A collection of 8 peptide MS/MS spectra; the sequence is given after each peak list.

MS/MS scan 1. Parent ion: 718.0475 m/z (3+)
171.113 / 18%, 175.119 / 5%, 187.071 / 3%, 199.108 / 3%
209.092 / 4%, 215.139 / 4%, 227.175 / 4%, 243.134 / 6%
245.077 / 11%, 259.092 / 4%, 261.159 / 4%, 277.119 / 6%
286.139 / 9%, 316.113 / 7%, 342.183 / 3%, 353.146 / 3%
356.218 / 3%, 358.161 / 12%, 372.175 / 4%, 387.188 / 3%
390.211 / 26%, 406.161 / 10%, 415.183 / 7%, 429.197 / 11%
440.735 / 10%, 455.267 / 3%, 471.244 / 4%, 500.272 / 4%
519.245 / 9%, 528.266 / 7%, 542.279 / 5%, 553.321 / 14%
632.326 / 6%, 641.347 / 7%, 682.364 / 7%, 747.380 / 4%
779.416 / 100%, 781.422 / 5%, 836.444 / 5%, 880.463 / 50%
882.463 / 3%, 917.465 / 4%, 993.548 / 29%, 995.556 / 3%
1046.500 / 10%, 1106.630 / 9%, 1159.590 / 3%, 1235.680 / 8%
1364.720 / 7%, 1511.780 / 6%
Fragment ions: [(175.119, "y1 +R"), (553.321, "y5"), (682.364, "y6 +E"), (779.416, "y7 +P"), (390.211, "y7^2"), (880.463, "y8 +T"), (440.735, "y8^2"), (993.548, "y9 +L"), (1106.630, "y10 +L"), (1235.680, "y11 +E"), (1364.720, "y12 +E"), (1511.780, "y13 +F"), (171.113, "b2 +VA"), (286.139, "b3 +D"), (415.183, "b4 +E"), (528.266, "b5 +L"), (641.347, "b6 +L"), (917.465, "b8 +FE"), (1046.500, "b9 +E"), (1159.590, "b10 +L"), (387.188, "a4"), (500.272, "a5"), (187.071, "internal-AD"), (199.108, "internal-TP"), (215.139, "internal-LT"), (227.175, "internal-LL"), (243.134, "internal-EL"), (245.077, "internal-DE"), (259.092, "internal-EE"), (261.159, "internal-LF"), (277.119, "internal-FE"), (316.113, "internal-ADE"), (356.218, "internal-ELL"), (358.161, "internal-DEL"), (372.175, "internal-EEL"), (406.161, "internal-FEE"), (429.197, "internal-ADEL"), (471.244, "internal-DELL"), (519.245, "internal-LFEE")]
Candidates:
1. VADELLFEELLTPEGAHIR - 99%
Modified residues: none
Bond coverage: 14 of 18
Measured neutral mass: 2151.121 Da
Residues the ladder does not order: V1-A2, G15-I18

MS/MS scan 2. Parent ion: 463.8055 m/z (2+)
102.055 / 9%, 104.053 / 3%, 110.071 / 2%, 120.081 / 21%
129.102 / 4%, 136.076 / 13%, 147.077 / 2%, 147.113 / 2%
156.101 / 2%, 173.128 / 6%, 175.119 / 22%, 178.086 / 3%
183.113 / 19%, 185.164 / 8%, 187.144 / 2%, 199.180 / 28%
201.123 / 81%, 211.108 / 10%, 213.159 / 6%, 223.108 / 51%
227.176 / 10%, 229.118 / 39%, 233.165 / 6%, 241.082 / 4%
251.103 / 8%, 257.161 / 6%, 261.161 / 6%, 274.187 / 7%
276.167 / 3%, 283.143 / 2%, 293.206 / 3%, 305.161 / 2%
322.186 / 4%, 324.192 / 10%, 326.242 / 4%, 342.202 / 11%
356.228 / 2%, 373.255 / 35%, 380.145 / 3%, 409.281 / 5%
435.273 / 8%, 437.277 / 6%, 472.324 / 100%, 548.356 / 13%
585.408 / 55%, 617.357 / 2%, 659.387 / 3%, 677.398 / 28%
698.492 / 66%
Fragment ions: [(175.119, "y1 +R"), (274.187, "y2 +V"), (373.255, "y3 +V"), (472.324, "y4 +V"), (585.408, "y5 +I"), (293.206, "y5^2"), (698.492, "y6 +L"), (229.118, "b2 +EV"), (342.202, "b3 +L"), (257.161, "y2-NH3"), (356.228, "y3-NH3"), (211.108, "b2-H2O"), (324.192, "b3-H2O"), (437.277, "b4-H2O"), (102.055, "a1"), (201.123, "a2"), (185.164, "internal-VL-CO"), (199.180, "internal-LI-CO"), (213.159, "internal-VL"), (227.176, "internal-LI"), (326.242, "internal-VLI")]
Candidates:
1. EVLIVVVR - 99%
Modified residues: none
Bond coverage: 6 of 7
Measured neutral mass: 925.596 Da
Residues the ladder does not order: E1-V2

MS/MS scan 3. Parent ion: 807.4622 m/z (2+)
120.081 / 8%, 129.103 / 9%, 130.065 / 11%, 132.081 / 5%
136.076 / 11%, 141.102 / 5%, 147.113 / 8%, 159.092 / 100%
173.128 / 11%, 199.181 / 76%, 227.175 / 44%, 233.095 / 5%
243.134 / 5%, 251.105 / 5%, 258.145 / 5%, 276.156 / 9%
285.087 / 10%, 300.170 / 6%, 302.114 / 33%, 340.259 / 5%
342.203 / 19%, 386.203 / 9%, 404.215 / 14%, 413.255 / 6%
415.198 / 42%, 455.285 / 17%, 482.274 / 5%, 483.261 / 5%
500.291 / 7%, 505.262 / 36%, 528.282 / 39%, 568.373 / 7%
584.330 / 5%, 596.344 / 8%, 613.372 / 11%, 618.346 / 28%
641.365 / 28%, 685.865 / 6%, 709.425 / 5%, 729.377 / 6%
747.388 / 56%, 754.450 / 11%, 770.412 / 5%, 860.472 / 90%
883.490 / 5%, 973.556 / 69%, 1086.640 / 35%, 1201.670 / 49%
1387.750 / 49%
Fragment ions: [(147.113, "y1 +K"), (276.156, "y2 +E"), (404.215, "y3 +Q"), (505.262, "y4 +T"), (618.346, "y5 +L"), (747.388, "y6 +E"), (860.472, "y7 +L"), (973.556, "y8 +L"), (1086.640, "y9 +L"), (1201.670, "y10 +D"), (1387.750, "y11 +W"), (227.175, "b2 +LL"), (413.255, "b3 +W"), (528.282, "b4 +D"), (641.365, "b5 +L"), (754.450, "b6 +L"), (129.103, "y1-H2O"), (258.145, "y2-H2O"), (386.203, "y3-H2O"), (729.377, "y6-H2O"), (685.865, "y11-NH3^2"), (199.181, "a2"), (500.291, "a4"), (613.372, "a5"), (243.134, "internal-LE"), (300.170, "internal-LW"), (302.114, "internal-WD"), (340.259, "internal-LLL"), (342.203, "internal-DLL"), (415.198, "internal-LWD"), (455.285, "internal-DLLL"), (159.092, "imm(W)")]
Candidates:
1. LLWDLLLELTQEK - 99%
Modified residues: none
Bond coverage: 11 of 12
Measured neutral mass: 1612.910 Da
Residues the ladder does not order: none

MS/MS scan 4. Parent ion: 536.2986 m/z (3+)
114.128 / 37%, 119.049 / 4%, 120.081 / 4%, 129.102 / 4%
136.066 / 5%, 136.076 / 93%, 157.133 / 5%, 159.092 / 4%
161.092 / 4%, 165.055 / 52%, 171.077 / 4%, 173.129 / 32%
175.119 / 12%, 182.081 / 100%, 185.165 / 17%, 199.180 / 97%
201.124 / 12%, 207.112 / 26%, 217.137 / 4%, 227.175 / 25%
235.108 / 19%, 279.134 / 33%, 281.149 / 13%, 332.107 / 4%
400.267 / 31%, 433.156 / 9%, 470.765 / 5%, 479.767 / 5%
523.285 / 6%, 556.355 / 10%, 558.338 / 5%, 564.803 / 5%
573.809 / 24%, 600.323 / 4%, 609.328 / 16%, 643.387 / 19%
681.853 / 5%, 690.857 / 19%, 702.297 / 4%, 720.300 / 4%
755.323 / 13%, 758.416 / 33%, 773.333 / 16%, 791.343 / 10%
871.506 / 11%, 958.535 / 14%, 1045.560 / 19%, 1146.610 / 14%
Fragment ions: [(175.119, "y1 +R"), (400.267, "y3 +PK"), (556.355, "y5 +GV"), (643.387, "y6 +S"), (758.416, "y7 +D"), (871.506, "y8 +L"), (958.535, "y9 +S"), (479.767, "y9^2"), (1045.560, "y10 +S"), (523.285, "y10^2"), (1146.610, "y11 +T"), (573.809, "y11^2"), (609.328, "y12^2 +A"), (690.857, "y13^2 +Y"), (227.175, "b2 +LI"), (470.765, "y9-H2O^2"), (564.803, "y11-H2O^2"), (600.323, "y12-H2O^2"), (681.853, "y13-H2O^2"), (199.180, "a2"), (173.129, "internal-SL-CO"), (201.124, "internal-SL"), (207.112, "internal-YA-CO"), (235.108, "internal-YA"), (136.076, "imm(Y)")]
Candidates:
1. LIYATSSLDSGVPKR - 99%
Modified residues: none
Bond coverage: 11 of 14
Measured neutral mass: 1605.874 Da
Residues the ladder does not order: G11-V12, P13-K14

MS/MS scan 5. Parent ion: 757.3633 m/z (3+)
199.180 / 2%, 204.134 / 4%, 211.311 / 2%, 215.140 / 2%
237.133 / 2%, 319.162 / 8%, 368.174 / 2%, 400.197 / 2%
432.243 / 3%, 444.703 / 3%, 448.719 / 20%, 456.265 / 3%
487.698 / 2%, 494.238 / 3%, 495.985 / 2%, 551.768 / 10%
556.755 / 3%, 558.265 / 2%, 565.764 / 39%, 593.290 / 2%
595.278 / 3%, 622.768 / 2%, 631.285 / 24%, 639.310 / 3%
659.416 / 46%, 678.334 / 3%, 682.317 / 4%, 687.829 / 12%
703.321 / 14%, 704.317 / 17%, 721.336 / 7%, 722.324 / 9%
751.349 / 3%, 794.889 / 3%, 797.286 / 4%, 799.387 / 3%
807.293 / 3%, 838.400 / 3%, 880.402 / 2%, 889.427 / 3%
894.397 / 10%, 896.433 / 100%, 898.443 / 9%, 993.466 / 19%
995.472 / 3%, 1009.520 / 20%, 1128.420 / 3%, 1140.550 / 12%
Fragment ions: [(799.387, "y9"), (400.197, "y9^2"), (896.433, "y10 +P"), (448.719, "y10^2"), (1009.520, "y11 +L"), (1140.550, "y12 +M"), (639.310, "y13^2 +H"), (794.889, "y16^2 +PDV"), (838.400, "y17^2 +S"), (494.238, "b4"), (595.278, "b5 +T"), (682.317, "b6 +S"), (894.397, "b8 +PD"), (993.466, "b9 +V"), (565.764, "b10^2 +H"), (631.285, "b11^2 +M"), (687.829, "b12^2 +L"), (880.402, "y18-NH3^2"), (556.755, "b10-H2O^2"), (622.768, "b11-NH3^2"), (215.140, "a2"), (751.349, "parent-H2O^3"), (237.133, "internal-VH"), (368.174, "internal-VHM")]
Candidates:
1. LENHTSPDVHMLPGGGAHGSTR - 90%
Modified residues: none
Bond coverage: 9 of 21
Measured neutral mass: 2269.068 Da
Residues the ladder does not order: L1-H4, P7-D8, G14-R22

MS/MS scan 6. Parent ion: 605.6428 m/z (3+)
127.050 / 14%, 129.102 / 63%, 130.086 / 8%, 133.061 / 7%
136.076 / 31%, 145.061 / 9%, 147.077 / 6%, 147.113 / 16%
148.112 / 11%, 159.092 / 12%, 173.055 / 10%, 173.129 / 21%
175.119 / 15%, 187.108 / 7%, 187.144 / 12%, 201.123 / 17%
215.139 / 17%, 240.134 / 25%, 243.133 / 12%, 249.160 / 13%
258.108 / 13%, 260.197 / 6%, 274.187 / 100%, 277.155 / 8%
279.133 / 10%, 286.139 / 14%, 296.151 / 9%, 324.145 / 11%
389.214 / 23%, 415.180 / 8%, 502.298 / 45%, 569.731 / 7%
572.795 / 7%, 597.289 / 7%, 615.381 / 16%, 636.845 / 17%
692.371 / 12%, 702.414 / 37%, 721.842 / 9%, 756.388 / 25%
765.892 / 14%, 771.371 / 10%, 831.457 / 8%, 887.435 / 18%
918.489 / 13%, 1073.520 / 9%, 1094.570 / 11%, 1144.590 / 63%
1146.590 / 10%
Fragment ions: [(175.119, "y1 +R"), (274.187, "y2 +V"), (389.214, "y3 +D"), (502.298, "y4 +L"), (615.381, "y5 +I"), (702.414, "y6 +S"), (831.457, "y7 +E"), (918.489, "y8 +S"), (1144.590, "y10 +PE"), (572.795, "y10^2"), (636.845, "y11^2 +K"), (173.055, "b2 +GD"), (286.139, "b3 +I"), (415.180, "b4 +E"), (771.371, "b14^2"), (756.388, "y13-H2O^2"), (145.061, "a2"), (173.129, "internal-SI-CO"), (201.123, "internal-SI"), (215.139, "internal-IE-CO"), (243.133, "internal-IE"), (258.108, "internal-EQ")]
Candidates:
1. GDIEQKPESESILDVR - 99%
Modified residues: none
Bond coverage: 13 of 15
Measured neutral mass: 1813.907 Da
Residues the ladder does not order: G1-D2, P7-E8

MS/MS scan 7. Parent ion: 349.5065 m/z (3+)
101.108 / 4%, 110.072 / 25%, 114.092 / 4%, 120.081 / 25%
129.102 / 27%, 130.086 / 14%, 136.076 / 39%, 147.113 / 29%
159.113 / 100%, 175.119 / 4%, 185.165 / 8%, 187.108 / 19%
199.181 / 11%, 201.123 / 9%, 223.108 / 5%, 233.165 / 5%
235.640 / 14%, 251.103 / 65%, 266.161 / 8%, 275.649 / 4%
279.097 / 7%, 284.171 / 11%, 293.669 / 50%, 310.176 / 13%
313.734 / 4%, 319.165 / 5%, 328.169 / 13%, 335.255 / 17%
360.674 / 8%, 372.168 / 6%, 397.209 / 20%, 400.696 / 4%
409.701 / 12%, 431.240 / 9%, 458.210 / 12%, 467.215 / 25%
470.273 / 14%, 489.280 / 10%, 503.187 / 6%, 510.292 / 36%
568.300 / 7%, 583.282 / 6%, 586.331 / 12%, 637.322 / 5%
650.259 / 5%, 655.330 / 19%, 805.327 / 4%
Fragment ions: [(147.113, "y1 +K"), (284.171, "y2 +H"), (431.240, "y3 +F"), (568.300, "y4 +H"), (655.330, "y5 +S"), (328.169, "y5^2"), (409.701, "y6^2 +Y"), (467.215, "y7^2 +D"), (129.102, "y1-H2O"), (130.086, "y1-NH3"), (266.161, "y2-H2O"), (637.322, "y5-H2O"), (319.165, "y5-H2O^2"), (400.696, "y6-H2O^2"), (458.210, "y7-H2O^2"), (201.123, "a2"), (372.168, "internal-SHF"), (503.187, "internal-DYSH"), (101.108, "imm(K)"), (110.072, "imm(H)"), (120.081, "imm(F)"), (136.076, "imm(Y)")]
Candidates:
1. IDYSHFHK - 99%
Modified residues: none
Bond coverage: 7 of 7
Measured neutral mass: 1045.498 Da
Residues the ladder does not order: none

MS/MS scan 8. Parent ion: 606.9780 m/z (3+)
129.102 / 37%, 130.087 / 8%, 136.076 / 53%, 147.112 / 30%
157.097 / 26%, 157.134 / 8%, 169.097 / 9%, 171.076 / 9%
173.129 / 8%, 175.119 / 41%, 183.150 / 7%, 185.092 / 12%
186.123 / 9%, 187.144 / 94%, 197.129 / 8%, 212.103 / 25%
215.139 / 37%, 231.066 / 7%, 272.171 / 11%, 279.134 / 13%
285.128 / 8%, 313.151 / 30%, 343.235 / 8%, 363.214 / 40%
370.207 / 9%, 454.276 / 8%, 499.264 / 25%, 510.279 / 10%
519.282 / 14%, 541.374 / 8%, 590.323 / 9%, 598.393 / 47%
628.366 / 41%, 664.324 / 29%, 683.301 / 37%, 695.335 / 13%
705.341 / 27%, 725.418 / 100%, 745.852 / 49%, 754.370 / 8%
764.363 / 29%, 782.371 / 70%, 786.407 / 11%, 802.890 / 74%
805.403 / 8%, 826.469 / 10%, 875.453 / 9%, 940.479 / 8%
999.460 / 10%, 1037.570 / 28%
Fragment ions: [(147.112, "y1 +K"), (343.235, "y3 +PV"), (628.366, "y6 +PST"), (725.418, "y7 +P"), (363.214, "y7^2"), (826.469, "y8 +T"), (1037.570, "y10 +PN"), (519.282, "y10^2"), (185.092, "b2 +SP"), (683.301, "b7"), (782.371, "b8 +V"), (129.102, "y1-H2O"), (130.087, "y1-NH3"), (510.279, "y10-H2O^2"), (764.363, "b8-H2O"), (157.097, "a2"), (754.370, "a8"), (313.151, "internal-PNT")]
Candidates:
1. SPPDQSAVPNTPPSTPVK - 90%
Modified residues: none
Bond coverage: 8 of 17
Measured neutral mass: 1817.912 Da
Residues the ladder does not order: S1-P2, P3-A7, P9-N10, P13-T15, P16-V17

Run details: Organism(s): Mus musculus. Proteins were proteolysed with trypsin. Acquired on Q Exactive.